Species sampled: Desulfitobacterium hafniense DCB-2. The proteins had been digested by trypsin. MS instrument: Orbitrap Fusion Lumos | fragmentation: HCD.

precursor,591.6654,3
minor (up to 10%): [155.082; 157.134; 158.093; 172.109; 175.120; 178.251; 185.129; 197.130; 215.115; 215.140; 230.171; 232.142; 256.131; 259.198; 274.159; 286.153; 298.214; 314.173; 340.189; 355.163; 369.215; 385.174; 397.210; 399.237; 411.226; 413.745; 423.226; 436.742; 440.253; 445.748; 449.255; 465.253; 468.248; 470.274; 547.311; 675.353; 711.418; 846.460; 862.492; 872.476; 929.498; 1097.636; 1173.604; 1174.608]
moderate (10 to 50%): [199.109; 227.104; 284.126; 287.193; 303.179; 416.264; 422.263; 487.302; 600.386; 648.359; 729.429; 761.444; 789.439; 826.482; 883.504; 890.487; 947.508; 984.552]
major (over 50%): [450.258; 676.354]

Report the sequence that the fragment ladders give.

The precursor at m/z 591.6654, charge 3+, has a neutral mass of 1771.974 Da.

y series (read from the C-terminus; start 19.018, water plus a proton):
y1 175.120: +156.102 = R
y2 232.142: +57.022 = G
y3 303.179: +71.037 = A
y4 416.264: +113.085 = L/I
y5 487.302: +71.038 = A
y6 600.386: +113.084 = L/I
y7 729.429: +129.043 = E
y8 826.482: +97.053 = P
y9 883.504: +57.022 = G
y10 984.552: +101.048 = T
y11 1097.636: +113.084 = L/I
Beyond the last y ion, up to the whole peptide (MH+): 675.35 = an open gap

b series, N-terminal end first, starting from the mass of a proton (1.007):
b1 287.193: +286.186 = G with the terminal +229.16
b2 450.258: +163.065 = Y
b3 547.311: +97.053 = P
b4 676.354: +129.043 = E
b5 789.439: +113.085 = L/I
b6 890.487: +101.048 = T
b7 947.508: +57.021 = G
b9 1173.604: +226.096 = tentatively E + P, order unknown

Match = [+229.1629]-GYPELTGPEIALAGR, mass (calc.) = 1771.967 Da. The mass differences alone cannot distinguish L from I.

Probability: 0.99
Fragment annotation: 175.120 (y1), 232.142 (y2), 303.179 (y3), 416.264 (y4), 487.302 (y5), 600.386 (y6), 729.429 (y7), 826.482 (y8), 413.745 (y8^2), 883.504 (y9), 984.552 (y10), 1097.636 (y11), 287.193 (b1), 450.258 (b2), 547.311 (b3), 676.354 (b4), 789.439 (b5), 890.487 (b6), 947.508 (b7), 1173.604 (b9), 158.093 (y1-17), 215.115 (y2-17), 286.153 (y3-17), 399.237 (y4-17), 470.274 (y5-17), 711.418 (y7-18), 872.476 (b6-18), 929.498 (b7-18), 259.198 (a1), 422.263 (a2), 648.359 (a4), 761.444 (a5), 862.492 (a6), 155.082 (int(GP)), 157.134 (int(IA-28)), 185.129 (int(IA)), 197.130 (int(LT-18)), 199.109 (int(PE-28)), 215.140 (int(LT)), 227.104 (int(PE)), 256.131 (int(TGP)), 284.126 (int(GPE)), 298.214 (int(IAL)), 314.173 (int(EIA)), 340.189 (int(PEL)), 369.215 (int(LTGP)), 385.174 (int(TGPE)), 397.210 (int(GPEI)), 411.226 (int(PEIA)), 230.171 (intact tag), 1174.608 (b9 iso1)